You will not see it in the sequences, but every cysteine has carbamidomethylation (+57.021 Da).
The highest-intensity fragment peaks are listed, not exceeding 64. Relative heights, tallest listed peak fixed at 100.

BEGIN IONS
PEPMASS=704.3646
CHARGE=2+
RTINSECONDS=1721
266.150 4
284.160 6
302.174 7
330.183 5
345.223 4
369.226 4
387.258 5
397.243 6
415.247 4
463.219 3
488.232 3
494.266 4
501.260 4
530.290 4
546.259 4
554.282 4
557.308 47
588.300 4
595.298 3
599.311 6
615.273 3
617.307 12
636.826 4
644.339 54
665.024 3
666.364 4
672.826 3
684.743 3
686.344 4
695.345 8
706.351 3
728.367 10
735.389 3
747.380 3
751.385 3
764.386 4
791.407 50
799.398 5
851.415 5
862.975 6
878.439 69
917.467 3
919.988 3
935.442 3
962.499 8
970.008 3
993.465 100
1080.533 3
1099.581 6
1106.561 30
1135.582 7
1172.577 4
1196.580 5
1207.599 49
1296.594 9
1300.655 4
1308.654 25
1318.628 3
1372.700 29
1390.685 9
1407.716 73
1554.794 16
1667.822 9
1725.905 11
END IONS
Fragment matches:
345.22 y3
557.31 y5
644.34 y6
791.41 y7
878.44 y8
993.47 y9
1106.56 y10
1207.60 y11
1308.65 y12
302.17 b3
415.25 b4
530.29 b5
617.31 b6
764.39 b7
851.42 b8
488.23 y9-H2O++
595.30 y11-H2O++
284.16 b3-H2O
397.24 b4-H2O
599.31 b6-H2O
695.35 prec-H2O++
1407.72 prec
463.22 internal IDSF
Peptide: VTTIDSFSPDGLR [99%]
Modifications: none; Molecular formula: C61H98N16O22; Precursor error: +7.4 ppm; Share of listed intensity explained: 72%; Bond coverage: 9 of 12; Residues the ladder does not order: P9-D10, G11-R13

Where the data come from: Sample organism: Phytophthora nicotianae. Sample details: material: zoospore flagella membrane fraction; time: zoospore stage; medium: V8 liquid medium, then 2% water agar for 7 days, zoospores released in water; extract: membrane-enriched (Mem-PER), SDS-PAGE gel band in-gel tryptic digest. Peptides were produced with trypsin as the protease. Measurements were performed with timsTOF Pro as the instrument.